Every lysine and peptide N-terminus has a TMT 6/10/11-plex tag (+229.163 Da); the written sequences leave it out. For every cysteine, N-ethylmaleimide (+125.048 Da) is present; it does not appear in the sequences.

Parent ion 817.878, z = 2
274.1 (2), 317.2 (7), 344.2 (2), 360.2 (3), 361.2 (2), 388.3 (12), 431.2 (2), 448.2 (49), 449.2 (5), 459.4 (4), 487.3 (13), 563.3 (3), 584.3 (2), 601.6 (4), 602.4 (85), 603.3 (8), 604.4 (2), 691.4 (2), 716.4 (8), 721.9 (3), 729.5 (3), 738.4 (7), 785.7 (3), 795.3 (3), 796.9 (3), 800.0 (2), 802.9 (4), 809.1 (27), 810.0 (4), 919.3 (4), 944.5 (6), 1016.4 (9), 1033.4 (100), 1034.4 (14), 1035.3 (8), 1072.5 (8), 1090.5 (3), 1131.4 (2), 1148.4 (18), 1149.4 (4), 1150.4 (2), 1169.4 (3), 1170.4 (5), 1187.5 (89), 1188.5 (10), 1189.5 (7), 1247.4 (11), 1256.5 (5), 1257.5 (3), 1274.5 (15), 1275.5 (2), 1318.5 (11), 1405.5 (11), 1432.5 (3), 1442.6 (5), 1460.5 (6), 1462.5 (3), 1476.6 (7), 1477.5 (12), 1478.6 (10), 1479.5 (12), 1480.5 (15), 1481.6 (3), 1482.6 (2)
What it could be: {"SAVDNCQDSWR": "99%"}
Modifications: only the fixed ones; Explained intensity: 80%; Backbone bonds with an ion: 10 of 10; From protein: 6-phosphogluconate dehydrogenase, decarboxylating (Pgd, Q9DCD0); Protein positions: 397-407; Protein's organism: Mus musculus; Order not fixed by the main ion series: none
Fragment ions:
mz,ion
317.2,b1
344.2,y2-17
360.2,a2
361.2,y2
388.3,b2
431.2,y3-17
448.2,y3
449.2,y3+i
459.4,a3
487.3,b3
563.3,y4
584.3,b4-18
602.4,b4
603.3,b4+i
691.4,y5
716.4,b5
809.1,prec-18^2
919.3,y6
944.5,b6
1016.4,y7-17
1033.4,y7
1034.4,y7+i
1072.5,b7
1131.4,y8-17
1148.4,y8
1149.4,y8+i
1169.4,b8-18
1170.4,b8-17
1187.5,b8
1188.5,b8+i
1247.4,y9
1256.5,b9-18
1274.5,b9
1275.5,b9+i
1318.5,y10
1432.5,a10
1442.6,b10-18
1460.5,b10

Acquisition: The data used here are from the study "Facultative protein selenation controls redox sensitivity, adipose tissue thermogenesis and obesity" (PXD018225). Sample source (organism): Mus musculus. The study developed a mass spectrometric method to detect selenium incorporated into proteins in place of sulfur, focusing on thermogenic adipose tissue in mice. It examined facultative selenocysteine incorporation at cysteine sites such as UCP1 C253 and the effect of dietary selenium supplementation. The digestion used trypsin. Tandem mass spectra were obtained on LTQ Orbitrap Velos by means of CID fragmentation. Expect fragment mass errors of up to 0.5 m/z.